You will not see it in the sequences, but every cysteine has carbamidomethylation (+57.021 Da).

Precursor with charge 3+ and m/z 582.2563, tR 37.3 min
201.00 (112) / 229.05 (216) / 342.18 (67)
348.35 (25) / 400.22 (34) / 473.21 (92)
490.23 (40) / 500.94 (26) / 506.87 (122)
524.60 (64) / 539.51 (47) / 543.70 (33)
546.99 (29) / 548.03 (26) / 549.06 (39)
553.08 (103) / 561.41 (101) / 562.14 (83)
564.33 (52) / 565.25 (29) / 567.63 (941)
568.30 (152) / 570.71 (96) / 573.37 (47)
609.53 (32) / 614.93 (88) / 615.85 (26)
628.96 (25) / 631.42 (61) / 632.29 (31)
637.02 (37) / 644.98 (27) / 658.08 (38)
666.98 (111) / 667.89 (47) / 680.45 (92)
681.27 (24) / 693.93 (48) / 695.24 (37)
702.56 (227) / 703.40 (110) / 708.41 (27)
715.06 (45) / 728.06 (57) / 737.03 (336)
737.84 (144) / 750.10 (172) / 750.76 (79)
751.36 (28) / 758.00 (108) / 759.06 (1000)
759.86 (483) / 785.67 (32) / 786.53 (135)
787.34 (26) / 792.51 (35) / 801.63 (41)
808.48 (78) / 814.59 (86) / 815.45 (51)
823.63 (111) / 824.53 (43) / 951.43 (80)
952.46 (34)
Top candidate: VELAAFNAAVTDWER, carrying an iron(III) ion in place of three protons (+52.911 Da) at an undetermined site (probable, 90%)
Protein: Glutamine synthetase (glnA4, A0A045IFV7)
Location: 436-450
Organism: Mycobacterium tuberculosis
Neutral mass: 1743.747 Da
Assignments: y3 490.23; y11^2 666.98; y12^2 702.56; y14^2 823.63; b2 229.05; b3 342.18; y3-NH3 473.21; a2 201.00; y13^2 or y5 759.06

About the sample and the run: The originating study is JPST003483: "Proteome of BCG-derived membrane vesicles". Species sampled: Mycobacterium tuberculosis variant bovis BCG. The proteomes of membrane vesicles (extracellular vesicles) from Mycobacterium bovis BCG were compared between two culture conditions: static culture in Sauton's medium, used for vaccine production, and planktonic culture in Mueller-Hinton II broth. Two samples came from each condition. Conditions of this sample: strain: BCG; material: membrane vesicles; extract: SDS-PAGE in-gel tryptic digest. Digestion: trypsin. Instrument used: LTQ Orbitrap Velos Pro. The fragment scans are low resolution (about ±0.5 m/z).